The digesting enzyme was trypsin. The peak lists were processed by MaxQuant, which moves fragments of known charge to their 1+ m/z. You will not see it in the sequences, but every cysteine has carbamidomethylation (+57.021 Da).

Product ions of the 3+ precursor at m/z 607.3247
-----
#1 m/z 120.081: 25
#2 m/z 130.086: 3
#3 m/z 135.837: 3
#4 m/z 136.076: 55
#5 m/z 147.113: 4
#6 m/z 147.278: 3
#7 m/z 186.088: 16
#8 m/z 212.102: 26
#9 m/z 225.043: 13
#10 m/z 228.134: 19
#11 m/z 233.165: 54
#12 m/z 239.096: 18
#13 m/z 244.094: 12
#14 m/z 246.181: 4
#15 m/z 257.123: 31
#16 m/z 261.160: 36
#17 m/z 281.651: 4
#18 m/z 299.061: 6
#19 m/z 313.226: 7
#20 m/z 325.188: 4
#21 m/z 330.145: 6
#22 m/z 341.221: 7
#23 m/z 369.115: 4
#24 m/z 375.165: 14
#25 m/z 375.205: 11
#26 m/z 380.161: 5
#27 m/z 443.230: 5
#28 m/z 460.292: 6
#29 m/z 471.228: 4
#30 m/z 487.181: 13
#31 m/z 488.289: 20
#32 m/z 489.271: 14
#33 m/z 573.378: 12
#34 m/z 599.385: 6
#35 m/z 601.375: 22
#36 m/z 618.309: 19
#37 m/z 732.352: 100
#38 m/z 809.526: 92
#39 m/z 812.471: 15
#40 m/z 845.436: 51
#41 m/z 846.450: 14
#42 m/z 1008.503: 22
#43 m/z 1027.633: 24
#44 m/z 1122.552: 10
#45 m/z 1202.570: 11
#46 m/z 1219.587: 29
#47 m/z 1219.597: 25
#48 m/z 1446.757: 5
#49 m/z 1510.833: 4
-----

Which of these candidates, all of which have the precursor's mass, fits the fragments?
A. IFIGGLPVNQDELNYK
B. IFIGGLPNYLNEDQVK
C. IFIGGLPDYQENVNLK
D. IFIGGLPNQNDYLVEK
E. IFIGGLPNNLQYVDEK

IFIGGLPNYLNEDQVK, candidate B.

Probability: 99%
Annotation: 120.08: F immonium, 130.09: y1-NH3, 136.08: Y immonium, 147.11: y1, 212.10: int PN, 228.13: int LN, 233.17: a2, 244.09: int NE, 246.18: y2, 261.16: b2, 325.19: int LPN, 341.22: int IGGL, 375.17: int PNY, 375.21: int FIGG, 460.29: a5, 487.18: int NEDQ, 488.29: b5, 489.27: y4, 573.38: a6, 601.38: b6, 618.31: y5, 732.35: y6, 812.47: b8, 845.44: y7, 1008.50: y8, 1122.55: y9, 1202.57: y10-NH3, 1219.60: y10